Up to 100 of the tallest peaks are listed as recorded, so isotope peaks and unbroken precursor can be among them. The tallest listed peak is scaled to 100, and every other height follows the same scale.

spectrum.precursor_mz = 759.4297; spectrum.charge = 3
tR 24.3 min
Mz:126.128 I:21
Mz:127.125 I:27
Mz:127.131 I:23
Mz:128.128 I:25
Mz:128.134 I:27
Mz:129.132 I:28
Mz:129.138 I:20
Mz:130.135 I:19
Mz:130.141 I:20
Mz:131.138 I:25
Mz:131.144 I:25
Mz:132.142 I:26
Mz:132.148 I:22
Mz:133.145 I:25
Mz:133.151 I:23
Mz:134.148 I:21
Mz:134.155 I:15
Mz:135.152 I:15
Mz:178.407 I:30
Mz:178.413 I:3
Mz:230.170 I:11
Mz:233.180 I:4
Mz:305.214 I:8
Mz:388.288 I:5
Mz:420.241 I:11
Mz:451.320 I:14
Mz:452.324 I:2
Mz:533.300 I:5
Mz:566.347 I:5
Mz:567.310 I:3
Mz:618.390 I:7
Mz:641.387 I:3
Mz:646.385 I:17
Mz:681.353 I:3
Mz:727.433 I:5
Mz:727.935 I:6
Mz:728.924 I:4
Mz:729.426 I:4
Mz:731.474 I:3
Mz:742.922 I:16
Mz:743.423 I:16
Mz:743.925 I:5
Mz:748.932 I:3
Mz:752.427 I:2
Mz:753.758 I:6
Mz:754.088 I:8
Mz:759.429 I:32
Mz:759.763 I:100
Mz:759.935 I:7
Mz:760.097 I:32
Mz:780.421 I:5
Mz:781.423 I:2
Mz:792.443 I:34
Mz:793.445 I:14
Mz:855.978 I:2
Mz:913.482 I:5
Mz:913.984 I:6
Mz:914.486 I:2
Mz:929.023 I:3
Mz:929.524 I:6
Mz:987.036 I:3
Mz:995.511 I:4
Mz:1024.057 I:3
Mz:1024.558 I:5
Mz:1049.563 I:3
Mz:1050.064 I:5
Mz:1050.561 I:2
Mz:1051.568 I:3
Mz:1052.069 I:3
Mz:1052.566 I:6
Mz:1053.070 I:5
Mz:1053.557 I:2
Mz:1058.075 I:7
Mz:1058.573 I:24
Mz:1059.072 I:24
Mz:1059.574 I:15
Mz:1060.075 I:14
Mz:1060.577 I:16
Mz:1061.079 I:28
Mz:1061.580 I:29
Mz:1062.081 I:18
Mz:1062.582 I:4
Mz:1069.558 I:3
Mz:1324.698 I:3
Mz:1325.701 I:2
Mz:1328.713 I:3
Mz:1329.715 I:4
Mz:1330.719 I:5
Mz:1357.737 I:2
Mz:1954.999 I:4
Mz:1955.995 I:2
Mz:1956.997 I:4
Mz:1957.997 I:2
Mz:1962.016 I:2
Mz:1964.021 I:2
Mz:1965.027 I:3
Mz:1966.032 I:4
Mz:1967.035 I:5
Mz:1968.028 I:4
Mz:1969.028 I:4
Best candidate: [+304.2071]-DFGGVTNGK[+304.2071]PEDK[+304.2071]
How sure: 99%
Other contenders: nothing close
Chemical formula: C82[13C]21H165N19[15N]6O31
Calculated monoisotopic mass: 2275.2630 Da
Precursor mass error: +1.9 ppm
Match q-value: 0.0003
Taxon: Homo sapiens
Measured neutral mass: 2275.267 Da
Stretches of unproven order: T6-N7, G8-K9, P10-E11
Assignments:
126.128  tag reporter
127.125  tag reporter
127.131  tag reporter
128.128  tag reporter
128.134  tag reporter
129.132  tag reporter
129.138  tag reporter
130.135  tag reporter
130.141  tag reporter
131.138  tag reporter
131.144  tag reporter
132.142  tag reporter
132.148  tag reporter
133.145  tag reporter
133.151  tag reporter
134.148  tag reporter
134.155  tag reporter
135.152  tag reporter
305.214  whole tag
420.241  b1
451.320  y1
452.324  y1+i
566.347  y2
567.310  b2
641.387  y6^2
681.353  b4
742.922  b9^2
743.423  b9^2+i
743.925  b9^2+2i
748.932  y8^2
752.427  a5
753.758  prec-NH3^3
754.088  prec-NH3^3+i
759.429  prec^3
780.421  b5
781.423  b5+i
792.443  y4
793.445  y4+i
913.482  b12^2
913.984  b12^2+i
914.486  b12^2+2i
929.023  y12^2
929.524  y12^2+i
995.511  b7

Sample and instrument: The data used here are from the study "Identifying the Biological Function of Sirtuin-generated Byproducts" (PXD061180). Derived from Homo sapiens. The protease here was trypsin. These are HCD spectra acquired on Orbitrap Fusion Lumos.